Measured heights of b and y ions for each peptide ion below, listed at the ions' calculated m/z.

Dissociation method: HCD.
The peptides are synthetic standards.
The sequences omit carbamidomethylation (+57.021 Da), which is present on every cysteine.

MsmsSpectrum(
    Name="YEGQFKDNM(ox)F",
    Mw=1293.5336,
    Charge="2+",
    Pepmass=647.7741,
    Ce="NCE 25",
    mz=np.array([166.086, 293.113, 313.122, 350.135, 427.165, 478.193, 491.717, 501.721, 542.192, 565.235, 566.242, 625.262, 670.286, 753.357, 817.355, 868.384, 945.413, 982.427, 1002.435, 1129.462, 1131.478]),
    height=np.array([0.080, 0.720, 0.090, 0.100, 0.030, 0.120, 0.060, 0.030, 0.010, 0.220, 0.030, 0.090, 0.170, 0.050, 0.370, 0.040, 0.060, 0.120, 1.000, 0.050, 0.120]),
    label=["y1", "b2", "y2", "b3", "y3", "b4", "b8²⁺", "y8²⁺", "y4", "b9²⁺", "y9²⁺", "b5", "y5", "b6", "y6", "b7", "y7", "b8", "y8", "b9", "y9"]
)

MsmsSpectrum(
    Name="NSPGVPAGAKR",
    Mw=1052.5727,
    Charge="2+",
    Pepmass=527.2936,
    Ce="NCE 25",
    mz=np.array([202.082, 356.156, 426.756, 455.225, 470.272, 599.362, 755.452, 852.505]),
    height=np.array([0.080, 0.020, 1.000, 0.080, 0.050, 0.340, 0.030, 0.160]),
    label=["b2", "b4", "y9²⁺", "b5", "y10²⁺", "y6", "y8", "y9"]
)

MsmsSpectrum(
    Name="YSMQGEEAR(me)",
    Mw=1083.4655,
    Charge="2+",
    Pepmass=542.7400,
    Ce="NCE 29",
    mz=np.array([189.135, 251.103, 260.172, 352.172, 382.143, 389.214, 417.692, 510.202, 518.257, 575.278, 703.337, 834.377, 921.409]),
    height=np.array([0.040, 0.260, 0.140, 0.070, 0.020, 0.100, 0.170, 0.030, 0.100, 1.000, 0.610, 0.490, 0.410]),
    label=["y1", "b2", "y2", "y6²⁺", "b3", "y3", "y7²⁺", "b4", "y4", "y5", "y6", "y7", "y8"]
)

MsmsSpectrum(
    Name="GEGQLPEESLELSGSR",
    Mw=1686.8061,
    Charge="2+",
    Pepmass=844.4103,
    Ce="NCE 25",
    mz=np.array([187.071, 244.093, 319.172, 372.151, 406.204, 485.235, 519.289, 602.296, 648.331, 658.838, 751.378, 761.415, 840.373, 848.447, 977.490, 1106.532, 1169.532, 1203.585, 1316.669]),
    height=np.array([0.050, 0.040, 0.030, 0.090, 0.050, 0.230, 0.030, 0.130, 0.040, 0.080, 0.020, 0.020, 0.010, 0.060, 0.040, 0.030, 0.010, 1.000, 0.100]),
    label=["b2", "b3", "y3", "b4", "y4", "b5", "y5", "y11²⁺", "y6", "y12²⁺", "y14²⁺", "y7", "b8", "y8", "y9", "y10", "b11", "y11", "y12"]
)

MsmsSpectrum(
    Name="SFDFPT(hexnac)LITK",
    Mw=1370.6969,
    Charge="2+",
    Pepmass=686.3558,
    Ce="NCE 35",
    mz=np.array([147.113, 235.108, 248.160, 350.135, 361.245, 474.329, 497.203, 594.256, 875.508, 1022.577, 1137.604]),
    height=np.array([0.070, 0.610, 0.230, 1.000, 0.250, 0.250, 0.140, 0.050, 0.090, 0.040, 0.010]),
    label=["y1", "b2", "y2", "b3", "y3", "y4", "b4", "b5", "y6", "y7", "y8"]
)

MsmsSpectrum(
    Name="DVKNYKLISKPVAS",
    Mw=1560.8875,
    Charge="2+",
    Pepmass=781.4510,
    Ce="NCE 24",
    mz=np.array([343.198, 373.208, 457.241, 501.303, 588.335, 595.351, 610.356, 620.304, 643.877, 674.403, 693.411, 701.419, 723.938, 728.930, 748.399, 814.503, 861.483, 942.598, 974.567, 1061.599, 1105.662, 1189.694, 1219.704]),
    height=np.array([0.060, 0.710, 0.120, 0.060, 0.280, 0.080, 0.060, 0.120, 0.090, 0.340, 0.670, 0.160, 0.430, 1.000, 0.110, 0.150, 0.170, 0.140, 0.290, 0.130, 0.090, 0.370, 0.110]),
    label=["b3", "y4", "b4", "y5", "y6", "b10²⁺", "y11²⁺", "b5", "b11²⁺", "y12²⁺", "b12²⁺", "y7", "y13²⁺", "b13²⁺", "b6", "y8", "b7", "y9", "b8", "b9", "y10", "b10", "y11"]
)

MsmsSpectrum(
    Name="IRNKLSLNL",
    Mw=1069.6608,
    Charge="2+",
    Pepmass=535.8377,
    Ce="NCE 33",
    mz=np.array([132.102, 246.145, 270.192, 313.211, 356.727, 413.269, 470.290, 479.296, 512.330, 625.414, 712.446, 825.531, 939.573]),
    height=np.array([0.300, 0.625, 0.125, 0.100, 0.250, 0.587, 0.462, 1.000, 0.288, 0.600, 0.488, 0.913, 0.262]),
    label=["y1", "y2", "b2", "b5²⁺", "b6²⁺", "b7²⁺", "b8²⁺", "y8²⁺", "b4", "b5", "b6", "b7", "b8"]
)